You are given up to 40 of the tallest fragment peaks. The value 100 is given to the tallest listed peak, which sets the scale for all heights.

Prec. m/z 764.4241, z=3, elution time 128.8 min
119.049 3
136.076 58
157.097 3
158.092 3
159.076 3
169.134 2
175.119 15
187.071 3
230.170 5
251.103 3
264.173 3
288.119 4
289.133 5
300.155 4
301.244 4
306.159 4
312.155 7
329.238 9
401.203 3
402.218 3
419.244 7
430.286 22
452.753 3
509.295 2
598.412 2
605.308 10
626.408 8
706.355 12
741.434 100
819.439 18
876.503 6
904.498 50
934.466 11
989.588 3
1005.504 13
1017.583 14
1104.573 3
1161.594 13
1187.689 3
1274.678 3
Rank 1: [TMT6plex]-VTPVDYLLGVADLTGELMR, almost certain, 99%
Modified residues: a TMT 6/10/11-plex tag on the N-terminus | Chemical formula: C100[13C]4H172N23[15N]O31S | Protein match: Translin-associated protein X (TSNAX, Q99598) | Protein positions: 182-200 | Species: Homo sapiens | Observed mass: 2290.250 Da
Fragment matches: 136.076 Imm-Y, 157.097 int GV, 158.092 y1-NH3, 159.076 int TG, 175.119 y1, 187.071 int AD, 230.170 intact tag, 288.119 int TGE, 289.133 y2-NH3, 300.155 int ADL, 301.244 a1, 306.159 y2, 312.155 int PVD, 329.238 b1, 401.203 int ADLT, 402.218 y3-NH3, 419.244 y3, 430.286 b2, 598.412 a4, 605.308 y5, 626.408 b4, 706.355 y6, 741.434 b5, 819.439 y7, 876.503 a6, 904.498 b6, 934.466 y8, 989.588 a7, 1005.504 y9, 1017.583 b7, 1104.573 y10, 1161.594 y11, 1187.689 b9, 1274.678 y12

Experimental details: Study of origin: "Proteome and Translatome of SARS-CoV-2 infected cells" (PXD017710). Sample organism: Homo sapiens. Experimental condition: run type: fraction series; material: cells; fraction: 6. The peptides come from proteins digested with trypsin. Precursors were fragmented using HCD; instrument: Q Exactive HF.